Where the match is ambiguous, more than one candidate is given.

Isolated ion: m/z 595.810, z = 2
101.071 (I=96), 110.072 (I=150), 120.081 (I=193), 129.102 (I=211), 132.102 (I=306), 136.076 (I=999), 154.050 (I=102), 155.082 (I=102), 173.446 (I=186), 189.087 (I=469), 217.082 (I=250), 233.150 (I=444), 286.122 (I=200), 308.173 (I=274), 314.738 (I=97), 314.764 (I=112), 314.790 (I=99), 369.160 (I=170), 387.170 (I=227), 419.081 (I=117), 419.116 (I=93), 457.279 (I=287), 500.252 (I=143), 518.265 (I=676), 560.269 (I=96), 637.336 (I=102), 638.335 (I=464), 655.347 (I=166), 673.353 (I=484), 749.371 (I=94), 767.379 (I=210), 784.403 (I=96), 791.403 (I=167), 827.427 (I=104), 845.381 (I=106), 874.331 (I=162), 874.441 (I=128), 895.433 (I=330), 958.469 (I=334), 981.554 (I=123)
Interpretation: SESQKIPGMTL
Chance of being right: 99%
Modified residues: none
Chemical formula: C50H87N13O18S
Explained intensity: 47%
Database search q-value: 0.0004
Source protein: Mitotic checkpoint serine/threonine-protein kinase BUB1 beta (BUB1B, O60566)
Position in protein: 484-494
Peak identities:
101.071 (I=96) immonium Q, 110.072 (I=150) n/a, 120.081 (I=193) n/a, 129.102 (I=211) n/a, 132.102 (I=306) y1, 136.076 (I=999) n/a, 154.050 (I=102) n/a, 155.082 (I=102) n/a, 173.446 (I=186) n/a, 189.087 (I=469) a2, 217.082 (I=250) b2, 233.150 (I=444) y2, 286.122 (I=200) internal PGM, 308.173 (I=274) n/a, 314.738 (I=97) n/a, 314.764 (I=112) n/a, 314.790 (I=99) n/a, 369.160 (I=170) n/a, 387.170 (I=227) internal PGMT, 419.081 (I=117) n/a, 419.116 (I=93) n/a, 457.279 (I=287) internal SQKI, 500.252 (I=143) y5-H2O, 518.265 (I=676) y5, 560.269 (I=96) b5, 637.336 (I=102) n/a, 638.335 (I=464) n/a, 655.347 (I=166) b6-H2O, 673.353 (I=484) b6, 749.371 (I=94) n/a, 767.379 (I=210) n/a, 784.403 (I=96) n/a, 791.403 (I=167) n/a, 827.427 (I=104) b8, 845.381 (I=106) n/a, 874.331 (I=162) n/a, 874.441 (I=128) n/a, 895.433 (I=330) n/a, 958.469 (I=334) b9, 981.554 (I=123) n/a

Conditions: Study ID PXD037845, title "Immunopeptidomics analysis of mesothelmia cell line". The sample material stems from Homo sapiens. These peptides were analyzed without prior protease digestion. Instrument of acquisition: Orbitrap Fusion.